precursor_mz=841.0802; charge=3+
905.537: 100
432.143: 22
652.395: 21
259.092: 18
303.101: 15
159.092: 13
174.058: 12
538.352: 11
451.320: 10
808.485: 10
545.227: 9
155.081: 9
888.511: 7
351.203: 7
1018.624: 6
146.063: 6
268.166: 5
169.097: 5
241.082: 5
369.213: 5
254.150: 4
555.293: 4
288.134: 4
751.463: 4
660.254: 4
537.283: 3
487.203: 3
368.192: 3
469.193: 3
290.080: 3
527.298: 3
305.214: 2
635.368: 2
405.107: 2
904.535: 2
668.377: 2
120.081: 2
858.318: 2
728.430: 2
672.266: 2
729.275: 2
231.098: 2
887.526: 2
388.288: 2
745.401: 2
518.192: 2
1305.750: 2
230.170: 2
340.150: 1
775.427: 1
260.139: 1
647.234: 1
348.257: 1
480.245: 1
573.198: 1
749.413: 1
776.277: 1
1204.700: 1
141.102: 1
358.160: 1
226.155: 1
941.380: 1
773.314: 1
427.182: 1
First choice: [+42.0106]-MEELDC[+57.0215]EPAVTWIPGVNSK[+304.2071], confident
Mods: acetylation on the N-terminus, carbamidomethylation on C6 and a TMTpro tag on K19 | Elemental formula: C104[13C]7H174N24[15N]2O36S2 | Precursor mass error: -0.5 ppm | Explained intensity: 88% | Backbone bonds with an ion: 14 of 18 | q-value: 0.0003 | Precursor neutral mass: 2520.219 Da
Peak assignments: 141.10 internal PA-CO | 146.06 a1 | 155.08 internal PG | 159.09 immonium W | 169.10 internal PA | 174.06 b1 | 231.10 internal EE-CO | 241.08 internal EE-H2O | 254.15 internal PGV | 259.09 internal EE | 260.14 internal TW-CO | 268.17 internal PAV | 288.13 internal TW | 290.08 internal C[+57.0215]E | 303.10 b2 | 305.21 cleaved tag | 340.15 internal ELD-H2O | 358.16 internal ELD | 368.19 internal PGVN | 369.21 internal PAVT | 405.11 internal DC[+57.0215]E | 432.14 b3 | 451.32 y1 | 487.20 internal EELD | 518.19 internal ELDC[+57.0215] | 538.35 y2 | 545.23 b4 | 555.29 internal PAVTW | 635.37 y3-NH3 | 652.40 y3 | 660.25 b5 | 668.38 internal PAVTWI | 751.46 y4 | 808.49 y5 | 887.53 y6-H2O | 888.51 y6-NH3 | 905.54 y6 | 1018.62 y7 | 1204.70 y8 | 1305.75 y9

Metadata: In terms of species, the sample is from Rattus norvegicus. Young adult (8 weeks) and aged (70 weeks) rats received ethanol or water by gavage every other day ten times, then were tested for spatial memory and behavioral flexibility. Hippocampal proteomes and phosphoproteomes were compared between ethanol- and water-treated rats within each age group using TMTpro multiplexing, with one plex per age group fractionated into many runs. Proteins were subjected to digestion with trypsin. Which instrument? Q Exactive HF.